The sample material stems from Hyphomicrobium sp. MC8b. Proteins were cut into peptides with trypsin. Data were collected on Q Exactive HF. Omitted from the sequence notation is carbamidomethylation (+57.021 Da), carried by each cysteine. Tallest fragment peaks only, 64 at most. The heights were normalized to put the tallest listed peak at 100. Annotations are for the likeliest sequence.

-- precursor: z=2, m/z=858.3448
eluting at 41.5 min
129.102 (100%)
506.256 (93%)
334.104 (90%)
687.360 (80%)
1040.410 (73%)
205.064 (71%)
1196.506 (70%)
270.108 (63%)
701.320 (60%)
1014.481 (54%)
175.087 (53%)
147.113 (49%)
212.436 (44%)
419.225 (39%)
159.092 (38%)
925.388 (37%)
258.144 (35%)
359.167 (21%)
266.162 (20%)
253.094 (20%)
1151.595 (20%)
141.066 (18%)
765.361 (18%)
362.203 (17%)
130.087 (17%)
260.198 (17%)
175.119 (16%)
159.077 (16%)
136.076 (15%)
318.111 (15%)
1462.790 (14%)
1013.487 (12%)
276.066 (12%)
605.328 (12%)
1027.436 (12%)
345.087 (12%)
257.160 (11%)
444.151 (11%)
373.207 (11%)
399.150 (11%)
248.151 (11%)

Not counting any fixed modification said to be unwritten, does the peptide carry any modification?
Reportable modification: yes; oxidation on M1.

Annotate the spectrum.
129.10 = y1-18 | 130.09 = y1-17 | 141.07 = b2-64 | 147.11 = y1 | 159.09 = immonium W | 205.06 = b2 | 257.16 = y2-18 | 258.14 = y2-17 | 270.11 = b3-64 | 276.07 = internal DC | 334.10 = b3 | 362.20 = y3 | 419.23 = y4 | 506.26 = y5 | 605.33 = y6 | 765.36 = y7 | 925.39 = y8 | 1040.41 = y9 | 1196.51 = y11

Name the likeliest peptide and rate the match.
M(+15.99)GEWGVDCCVSGSQK, 99%

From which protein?
Serine--glyoxylate aminotransferase (SAMN04488557_3114, A0A1I7NRR5, Hyphomicrobium facile), residues 182 to 196; number of other genes with the same peptide: 1.

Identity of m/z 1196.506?
The annotation at m/z 1196.506 is y11, which stands for the last 11 residues (GVDCCVSGSQK), charge 1+.

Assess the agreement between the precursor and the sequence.
The calculated m/z comes out at 858.3447, for an error of +0.1 ppm.